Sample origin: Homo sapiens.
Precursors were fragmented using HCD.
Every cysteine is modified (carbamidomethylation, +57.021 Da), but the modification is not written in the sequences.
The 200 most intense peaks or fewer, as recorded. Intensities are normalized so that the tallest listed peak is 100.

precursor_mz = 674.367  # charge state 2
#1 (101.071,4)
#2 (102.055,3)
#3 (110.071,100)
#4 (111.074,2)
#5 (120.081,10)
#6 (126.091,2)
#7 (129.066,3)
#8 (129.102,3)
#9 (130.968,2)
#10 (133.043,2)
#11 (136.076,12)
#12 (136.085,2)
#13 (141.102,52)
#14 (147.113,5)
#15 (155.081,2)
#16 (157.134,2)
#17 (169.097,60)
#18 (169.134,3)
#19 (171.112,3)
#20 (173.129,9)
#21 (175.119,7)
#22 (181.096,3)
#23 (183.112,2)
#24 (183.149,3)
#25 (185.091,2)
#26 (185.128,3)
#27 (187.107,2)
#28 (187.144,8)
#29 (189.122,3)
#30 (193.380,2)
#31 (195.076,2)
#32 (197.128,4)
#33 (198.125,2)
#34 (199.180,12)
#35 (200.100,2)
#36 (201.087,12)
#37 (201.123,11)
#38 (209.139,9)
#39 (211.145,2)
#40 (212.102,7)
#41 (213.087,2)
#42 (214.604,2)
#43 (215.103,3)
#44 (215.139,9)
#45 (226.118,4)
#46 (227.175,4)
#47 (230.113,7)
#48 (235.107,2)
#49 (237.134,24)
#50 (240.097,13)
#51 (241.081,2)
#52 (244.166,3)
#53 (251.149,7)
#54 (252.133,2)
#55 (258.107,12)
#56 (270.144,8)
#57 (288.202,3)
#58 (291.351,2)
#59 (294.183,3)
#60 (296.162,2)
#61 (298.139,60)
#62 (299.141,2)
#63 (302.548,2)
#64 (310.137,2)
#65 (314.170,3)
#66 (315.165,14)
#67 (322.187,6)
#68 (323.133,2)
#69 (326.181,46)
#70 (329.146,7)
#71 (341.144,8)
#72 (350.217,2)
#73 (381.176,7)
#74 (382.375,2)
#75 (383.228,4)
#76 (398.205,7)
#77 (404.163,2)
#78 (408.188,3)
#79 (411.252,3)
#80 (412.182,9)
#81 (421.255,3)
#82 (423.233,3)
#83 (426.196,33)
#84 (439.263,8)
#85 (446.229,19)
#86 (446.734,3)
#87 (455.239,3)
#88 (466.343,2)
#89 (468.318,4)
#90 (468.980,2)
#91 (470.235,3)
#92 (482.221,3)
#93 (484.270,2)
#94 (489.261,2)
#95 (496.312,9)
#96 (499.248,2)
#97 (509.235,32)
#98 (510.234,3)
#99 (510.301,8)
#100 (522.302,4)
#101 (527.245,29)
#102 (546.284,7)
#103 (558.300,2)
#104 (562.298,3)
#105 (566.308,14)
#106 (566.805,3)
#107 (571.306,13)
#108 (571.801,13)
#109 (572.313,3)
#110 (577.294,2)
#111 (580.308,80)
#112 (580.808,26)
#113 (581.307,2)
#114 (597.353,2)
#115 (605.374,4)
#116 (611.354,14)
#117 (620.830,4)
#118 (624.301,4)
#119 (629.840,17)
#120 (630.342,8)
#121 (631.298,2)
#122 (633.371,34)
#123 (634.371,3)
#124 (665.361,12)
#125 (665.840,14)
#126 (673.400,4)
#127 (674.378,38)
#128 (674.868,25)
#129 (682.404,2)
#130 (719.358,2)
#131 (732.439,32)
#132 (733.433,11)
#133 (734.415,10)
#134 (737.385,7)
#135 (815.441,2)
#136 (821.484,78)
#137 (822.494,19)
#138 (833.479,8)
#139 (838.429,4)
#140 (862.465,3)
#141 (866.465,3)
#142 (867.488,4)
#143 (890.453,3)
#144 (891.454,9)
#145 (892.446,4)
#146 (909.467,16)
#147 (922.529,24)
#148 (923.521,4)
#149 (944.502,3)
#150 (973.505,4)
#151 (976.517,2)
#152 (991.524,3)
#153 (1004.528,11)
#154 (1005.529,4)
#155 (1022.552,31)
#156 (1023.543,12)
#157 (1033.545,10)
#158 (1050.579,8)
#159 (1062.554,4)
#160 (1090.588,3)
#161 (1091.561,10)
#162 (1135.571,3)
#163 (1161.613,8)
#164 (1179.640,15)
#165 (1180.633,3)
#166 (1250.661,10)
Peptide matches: {"PAEQTPLTALHVA": 0.99}
Mods: none; Elemental formula: C60H98N16O19; Share of listed intensity explained: 69%; Source protein: Aldehyde dehydrogenase 1A1 (ALDH1A1, P00352); Protein positions: 194-206; Species: Homo sapiens; Precursor neutral mass: 1346.719 Da; Order taken from the database: none
Ions assigned: 110.071 imm. H | 580.308 b11 2+ | 821.484 y8 | 298.139 b3 | 169.097 b2 | 141.102 a2 | 326.181 y3 | 633.371 int(PLTALH) | 426.196 b4 | 509.235 b5-H2O | 1022.552 b10 | 527.245 b5 | 580.808 b11 2+ isotope | 922.529 y9 | 237.134 int(HV) | 822.494 y8 isotope | 629.840 b12 2+ | 909.467 b9 | 1179.640 y11 | 611.354 y6 | 571.306 b11-H2O 2+ | 240.097 int(EQ-H2O) | 571.801 b11-NH3 2+ | 665.361 p-H2O 2+ | 201.087 int(AE) | 258.107 int(EQ) | 1004.528 b10-H2O | 1250.661 y12 | 215.139 int(LT) | 209.139 int(HV-CO) | 891.454 b9-H2O | 496.312 int(PLTAL) | 439.263 y4 | 1161.613 y11-H2O | 630.342 b12 2+ isotope | 1050.579 y10 | 270.144 a3 | 510.301 y5 | 187.144 int(LT-CO) | 329.146 int(AEQ) | 251.149 int(LH) | 230.113 int(QT) | 398.205 a4 | 737.385 b7 | 212.102 int(QT-H2O) | 322.187 int(ALH) | 1005.529 b10-H2O isotope | 383.228 int(PLTA) | 101.071 imm. Q | 620.830 b12-H2O 2+ | 838.429 b8 | 197.128 int(LT-H2O) | 624.301 b6 | 892.446 b9-NH3 | 1180.633 y11 isotope | 185.128 int(AL) | 171.112 y2-H2O | 183.149 int(PL-CO) | 421.255 y4-H2O | 408.188 b4-H2O | 510.234 b5-H2O isotope | 189.122 y2 | 423.233 int(TALH) | 102.055 imm. E | 411.252 y8 2+ | 634.371 int(PLTALH) isotope | 299.141 b3 isotope | 581.307 b11 2+ 2nd isotope | 499.248 a5 | 211.145 int(PL) | 350.217 int(LHV) | 157.134 int(AL-CO) | 111.074 imm. H isotope